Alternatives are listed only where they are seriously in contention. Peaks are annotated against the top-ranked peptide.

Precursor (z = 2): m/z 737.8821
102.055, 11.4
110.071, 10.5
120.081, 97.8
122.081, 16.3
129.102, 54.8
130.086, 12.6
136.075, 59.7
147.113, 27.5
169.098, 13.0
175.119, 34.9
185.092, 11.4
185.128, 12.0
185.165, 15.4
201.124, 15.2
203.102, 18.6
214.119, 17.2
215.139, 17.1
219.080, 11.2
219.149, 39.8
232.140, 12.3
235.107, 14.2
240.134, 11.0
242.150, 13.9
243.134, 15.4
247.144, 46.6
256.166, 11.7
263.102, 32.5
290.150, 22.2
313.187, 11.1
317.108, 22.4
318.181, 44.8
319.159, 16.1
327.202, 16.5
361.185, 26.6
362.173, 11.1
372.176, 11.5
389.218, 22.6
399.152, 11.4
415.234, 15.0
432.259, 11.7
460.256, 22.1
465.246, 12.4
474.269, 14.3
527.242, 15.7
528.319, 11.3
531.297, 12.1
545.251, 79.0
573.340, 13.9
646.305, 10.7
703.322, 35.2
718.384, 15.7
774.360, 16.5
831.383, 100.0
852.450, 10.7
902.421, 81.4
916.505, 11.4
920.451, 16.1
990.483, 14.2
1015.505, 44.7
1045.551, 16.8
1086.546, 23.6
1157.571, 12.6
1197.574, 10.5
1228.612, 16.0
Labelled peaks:
imm E	102.055
imm F	120.081
y1-H2O	129.102
y1-NH3	130.086
y1	147.113
internal AL	185.128
internal AAA	214.119
a2	219.149
internal LAG	242.150
b2	247.144
internal AAL	256.166
internal FAA	290.150
internal ALAG	313.187
b3	318.181
y3	319.159
internal AAAL	327.202
internal FAAA	361.185
b4	389.218
internal PEGD	399.152
a5	432.259
b5	460.256
y5-H2O	527.242
y5	545.251
b6	573.340
y6	646.305
y7	703.322
y8	774.360
y9	831.383
y10	902.421
y11	1015.505
y12	1086.546
y13	1157.571
y14	1228.612
Candidate: VFAAALAGAGTPEGDK (prob. 99%)
Intensity explained: 66%
Bonds covered: 12 of 15
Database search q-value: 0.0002
Source protein: very-long-chain (3R)-3-hydroxyacyl-CoA dehydratase (PANT1444_LOCUS19304, A0A7S0I1D9)
Position in protein: 243-258
Precursor neutral mass: 1473.750 Da

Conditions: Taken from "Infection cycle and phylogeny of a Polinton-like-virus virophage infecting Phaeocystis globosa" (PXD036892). Conditions of this sample: method: Q Exactive HF. Proteins were digested with trypsin. Fragmentation | HCD.